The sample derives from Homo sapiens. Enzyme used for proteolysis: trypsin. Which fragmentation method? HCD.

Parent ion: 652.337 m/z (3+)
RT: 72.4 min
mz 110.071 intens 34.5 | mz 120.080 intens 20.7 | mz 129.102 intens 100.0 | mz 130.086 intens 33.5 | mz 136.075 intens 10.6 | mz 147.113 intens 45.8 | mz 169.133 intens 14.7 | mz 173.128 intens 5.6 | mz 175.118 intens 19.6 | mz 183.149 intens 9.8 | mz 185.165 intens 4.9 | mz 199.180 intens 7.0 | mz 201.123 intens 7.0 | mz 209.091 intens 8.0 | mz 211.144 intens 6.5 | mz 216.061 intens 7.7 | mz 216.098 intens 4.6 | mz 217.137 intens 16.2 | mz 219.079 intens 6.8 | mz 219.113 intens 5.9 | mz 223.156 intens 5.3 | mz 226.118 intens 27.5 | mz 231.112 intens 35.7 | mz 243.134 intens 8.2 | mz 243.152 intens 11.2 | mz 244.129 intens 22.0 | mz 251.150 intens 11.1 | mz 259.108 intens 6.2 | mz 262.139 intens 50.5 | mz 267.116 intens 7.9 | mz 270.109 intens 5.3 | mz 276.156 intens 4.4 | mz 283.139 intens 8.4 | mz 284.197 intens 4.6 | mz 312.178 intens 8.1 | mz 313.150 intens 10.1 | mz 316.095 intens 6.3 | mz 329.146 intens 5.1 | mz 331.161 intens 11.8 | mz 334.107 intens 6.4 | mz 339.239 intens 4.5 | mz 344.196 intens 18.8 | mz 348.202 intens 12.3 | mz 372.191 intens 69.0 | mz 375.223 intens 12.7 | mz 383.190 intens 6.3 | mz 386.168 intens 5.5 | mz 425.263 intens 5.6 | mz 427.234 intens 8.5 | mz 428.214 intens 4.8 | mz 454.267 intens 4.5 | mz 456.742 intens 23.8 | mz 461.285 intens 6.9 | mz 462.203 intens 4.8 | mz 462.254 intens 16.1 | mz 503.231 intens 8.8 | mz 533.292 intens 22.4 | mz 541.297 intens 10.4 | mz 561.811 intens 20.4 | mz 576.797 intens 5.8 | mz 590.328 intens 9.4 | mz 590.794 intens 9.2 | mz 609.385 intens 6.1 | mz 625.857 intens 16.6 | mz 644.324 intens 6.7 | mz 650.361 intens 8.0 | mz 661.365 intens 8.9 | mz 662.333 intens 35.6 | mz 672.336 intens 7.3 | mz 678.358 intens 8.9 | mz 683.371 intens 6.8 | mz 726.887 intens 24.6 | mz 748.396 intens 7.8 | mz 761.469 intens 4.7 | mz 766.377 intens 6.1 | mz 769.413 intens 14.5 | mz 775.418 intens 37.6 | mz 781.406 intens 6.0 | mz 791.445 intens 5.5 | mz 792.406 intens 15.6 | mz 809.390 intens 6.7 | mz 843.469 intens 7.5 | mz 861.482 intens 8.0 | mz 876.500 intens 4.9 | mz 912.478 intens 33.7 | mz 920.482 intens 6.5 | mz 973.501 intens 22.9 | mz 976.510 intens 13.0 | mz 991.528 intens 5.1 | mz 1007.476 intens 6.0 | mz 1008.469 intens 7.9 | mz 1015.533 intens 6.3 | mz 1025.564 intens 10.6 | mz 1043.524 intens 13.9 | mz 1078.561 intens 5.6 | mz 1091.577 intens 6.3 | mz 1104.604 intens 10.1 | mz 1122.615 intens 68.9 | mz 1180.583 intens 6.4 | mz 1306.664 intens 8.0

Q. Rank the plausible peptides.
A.
  (pyro)-QFLMSDKPLHLEASLDK 99%

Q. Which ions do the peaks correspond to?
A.
- 110.071: immonium H
- 120.080: immonium F
- 129.102: y1-H2O
- 130.086: y1-NH3
- 147.113: y1
- 173.128: internal SL-CO
- 183.149: internal PL-CO
- 201.123: internal SL
- 211.144: internal PL
- 219.079: internal MS
- 223.156: internal LH-CO
- 231.112: a2
- 243.134: internal LE
- 244.129: y2-H2O
- 251.150: internal LH
- 259.108: b2
- 262.139: y2
- 313.150: internal SDK-H2O
- 316.095: internal MSD-H2O
- 331.161: internal SDK
- 334.107: internal MSD
- 339.239: internal KPL
- 344.196: a3
- 348.202: internal PLH
- 372.191: b3
- 375.223: y3
- 428.214: internal SDKP
- 454.267: internal DKPL
- 456.742: y8++
- 461.285: internal PLHL
- 462.203: internal MSDK
- 462.254: y4
- 503.231: b4
- 533.292: y5
- 561.811: y10++
- 590.328: internal PLHLE
- 590.794: b10++
- 625.857: y11++
- 644.324: y6-H2O
- 661.365: internal PLHLEA
- 662.333: y6
- 683.371: y12++
- 726.887: y13++
- 775.418: y7
- 792.406: y14++
- 912.478: y8
- 1025.564: y9
- 1043.524: b9
- 1104.604: y10-H2O
- 1122.615: y10
- 1180.583: b10

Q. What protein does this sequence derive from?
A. Beta-arrestin-1 (ARRB1, P49407), residues 189 to 205.